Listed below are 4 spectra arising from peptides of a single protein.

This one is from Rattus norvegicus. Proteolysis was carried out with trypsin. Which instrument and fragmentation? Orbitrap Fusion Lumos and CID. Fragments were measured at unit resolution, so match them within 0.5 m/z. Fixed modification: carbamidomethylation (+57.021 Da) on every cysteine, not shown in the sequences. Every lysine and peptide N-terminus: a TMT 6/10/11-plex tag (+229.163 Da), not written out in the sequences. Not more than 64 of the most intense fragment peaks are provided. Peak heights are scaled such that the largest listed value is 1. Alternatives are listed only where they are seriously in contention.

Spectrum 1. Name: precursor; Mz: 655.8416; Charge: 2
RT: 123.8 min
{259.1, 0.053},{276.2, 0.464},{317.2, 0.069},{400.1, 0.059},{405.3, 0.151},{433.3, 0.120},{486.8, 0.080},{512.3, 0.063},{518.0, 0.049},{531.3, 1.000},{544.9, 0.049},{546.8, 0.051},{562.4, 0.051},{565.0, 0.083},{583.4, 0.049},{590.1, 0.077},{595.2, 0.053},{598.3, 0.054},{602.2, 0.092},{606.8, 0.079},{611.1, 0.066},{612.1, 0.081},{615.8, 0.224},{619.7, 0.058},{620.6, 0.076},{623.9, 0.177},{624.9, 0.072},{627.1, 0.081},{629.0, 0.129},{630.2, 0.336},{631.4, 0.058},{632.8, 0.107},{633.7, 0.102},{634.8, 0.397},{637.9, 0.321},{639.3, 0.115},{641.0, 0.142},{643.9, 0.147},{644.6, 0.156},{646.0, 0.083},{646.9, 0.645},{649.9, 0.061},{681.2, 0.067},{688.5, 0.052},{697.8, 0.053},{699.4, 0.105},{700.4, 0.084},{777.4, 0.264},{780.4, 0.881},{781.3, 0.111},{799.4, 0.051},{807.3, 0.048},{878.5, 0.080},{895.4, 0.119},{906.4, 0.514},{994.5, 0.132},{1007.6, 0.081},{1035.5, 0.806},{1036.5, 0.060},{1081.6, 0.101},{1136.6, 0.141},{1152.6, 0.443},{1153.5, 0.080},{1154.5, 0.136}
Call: SVDVFEETR
Posterior probability: 99%
Annotation:
mz,ion
531.3,b_3+
780.4,y_6+
1035.5,b_7+
646.9,p-H2O++
906.4,b_6+
276.2,y_2+
630.2,b_4+
777.4,b_5+
405.3,y_3+
1136.6,b_8+
994.5,y_8+
895.4,y_7+
781.3,y_6+ isotope
878.5,a_6+ or y_7-NH3+
317.2,b_1+
681.2,y_5+
1036.5,b_7+ isotope
631.4,b_4+ isotope
259.1,y_2-NH3+

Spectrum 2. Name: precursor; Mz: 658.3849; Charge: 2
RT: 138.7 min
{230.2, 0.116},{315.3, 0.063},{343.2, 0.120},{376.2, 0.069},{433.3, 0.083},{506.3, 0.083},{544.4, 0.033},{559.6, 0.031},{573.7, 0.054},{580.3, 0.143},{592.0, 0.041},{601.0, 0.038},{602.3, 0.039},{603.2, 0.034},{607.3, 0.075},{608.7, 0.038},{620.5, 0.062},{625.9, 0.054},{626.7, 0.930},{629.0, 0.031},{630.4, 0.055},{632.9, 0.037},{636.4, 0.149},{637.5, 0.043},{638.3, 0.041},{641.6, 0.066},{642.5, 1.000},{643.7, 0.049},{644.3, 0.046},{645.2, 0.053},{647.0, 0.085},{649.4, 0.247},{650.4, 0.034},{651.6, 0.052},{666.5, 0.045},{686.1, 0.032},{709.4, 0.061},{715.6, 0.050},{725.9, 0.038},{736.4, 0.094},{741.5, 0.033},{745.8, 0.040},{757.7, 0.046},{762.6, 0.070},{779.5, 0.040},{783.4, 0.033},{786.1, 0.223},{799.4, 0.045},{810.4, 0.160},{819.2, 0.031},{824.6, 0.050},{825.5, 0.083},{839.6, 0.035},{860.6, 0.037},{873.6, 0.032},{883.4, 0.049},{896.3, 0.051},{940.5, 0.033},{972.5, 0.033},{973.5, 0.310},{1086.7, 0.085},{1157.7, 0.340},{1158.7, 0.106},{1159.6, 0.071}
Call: IYTEFGK
Posterior probability: 99%
Annotation:
mz,ion
973.5,y_6+
649.4,p-H2O++
810.4,y_5+
580.3,y_3+
343.2,b_1+
736.4,b_4+
433.3,y_2+
506.3,b_2+
607.3,b_3+
376.2,y_1+
315.3,a_1+
709.4,y_4+
883.4,b_5+
940.5,b_6+

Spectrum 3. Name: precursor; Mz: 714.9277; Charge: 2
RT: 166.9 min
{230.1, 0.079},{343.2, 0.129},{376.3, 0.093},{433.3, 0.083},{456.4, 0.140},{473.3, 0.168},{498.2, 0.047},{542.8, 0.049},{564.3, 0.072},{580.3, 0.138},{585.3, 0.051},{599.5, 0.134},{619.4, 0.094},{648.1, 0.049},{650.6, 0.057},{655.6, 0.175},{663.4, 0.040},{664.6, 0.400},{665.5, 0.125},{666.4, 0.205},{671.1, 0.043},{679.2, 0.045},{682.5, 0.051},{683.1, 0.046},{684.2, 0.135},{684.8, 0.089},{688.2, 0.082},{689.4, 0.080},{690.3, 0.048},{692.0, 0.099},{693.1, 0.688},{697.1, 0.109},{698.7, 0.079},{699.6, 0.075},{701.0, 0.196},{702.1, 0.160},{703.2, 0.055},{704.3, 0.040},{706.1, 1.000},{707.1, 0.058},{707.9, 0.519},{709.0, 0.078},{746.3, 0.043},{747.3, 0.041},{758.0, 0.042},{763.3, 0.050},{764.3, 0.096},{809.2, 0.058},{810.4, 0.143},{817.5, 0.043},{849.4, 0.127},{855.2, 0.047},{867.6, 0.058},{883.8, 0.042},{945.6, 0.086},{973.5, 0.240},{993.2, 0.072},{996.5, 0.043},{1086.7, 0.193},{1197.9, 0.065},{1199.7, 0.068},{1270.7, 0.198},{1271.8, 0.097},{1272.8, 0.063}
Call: LIYTEFGK
Posterior probability: 99%
Annotation:
mz,ion
706.1,p-H2O++
973.5,y_6+
1086.7,y_7+
810.4,y_5+
456.4,b_2+
580.3,y_3+
343.2,b_1+
849.4,b_5+
619.4,b_3+
376.3,y_1+
433.3,y_2+
996.5,b_6+

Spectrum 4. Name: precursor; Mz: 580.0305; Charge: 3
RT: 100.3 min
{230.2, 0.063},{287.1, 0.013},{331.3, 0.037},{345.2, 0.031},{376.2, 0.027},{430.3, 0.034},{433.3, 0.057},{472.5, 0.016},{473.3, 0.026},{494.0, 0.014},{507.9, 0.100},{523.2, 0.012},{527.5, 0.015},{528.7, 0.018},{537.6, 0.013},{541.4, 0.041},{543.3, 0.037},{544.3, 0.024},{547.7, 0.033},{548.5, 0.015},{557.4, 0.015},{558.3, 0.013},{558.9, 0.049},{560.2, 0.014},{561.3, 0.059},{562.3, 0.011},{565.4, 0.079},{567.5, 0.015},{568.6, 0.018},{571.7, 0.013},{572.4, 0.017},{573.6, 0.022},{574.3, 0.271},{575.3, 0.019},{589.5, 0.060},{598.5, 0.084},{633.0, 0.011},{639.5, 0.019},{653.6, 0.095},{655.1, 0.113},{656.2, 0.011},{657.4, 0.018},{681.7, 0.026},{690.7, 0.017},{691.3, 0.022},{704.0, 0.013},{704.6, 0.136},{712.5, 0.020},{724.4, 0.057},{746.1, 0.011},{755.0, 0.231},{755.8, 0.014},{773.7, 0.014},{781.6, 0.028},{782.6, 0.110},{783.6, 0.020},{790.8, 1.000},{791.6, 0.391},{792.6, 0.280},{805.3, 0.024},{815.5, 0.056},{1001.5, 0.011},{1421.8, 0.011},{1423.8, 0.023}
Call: TVINKYQGK
Posterior probability: 99%
Annotation:
mz,ion
574.3,p-H2O+++
704.6,y_8++
655.1,y_7++
507.9,b_5++
653.6,b_7++
598.5,y_6++
561.3,y_3+
724.4,y_4+
433.3,y_2+
541.4,y_5++
331.3,b_1+
430.3,b_2+
376.2,y_1+
657.4,b_4+
562.3,y_3+ isotope

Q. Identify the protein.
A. Homogentisate 1,2-dioxygenase (Hgd, A6IR88).

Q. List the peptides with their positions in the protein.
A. LIYTEFGK (164-171), IYTEFGK (165-171), SVDVFEETR (189-197), TVINKYQGK (244-252).

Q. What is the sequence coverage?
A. 26 of 445 residues (6%).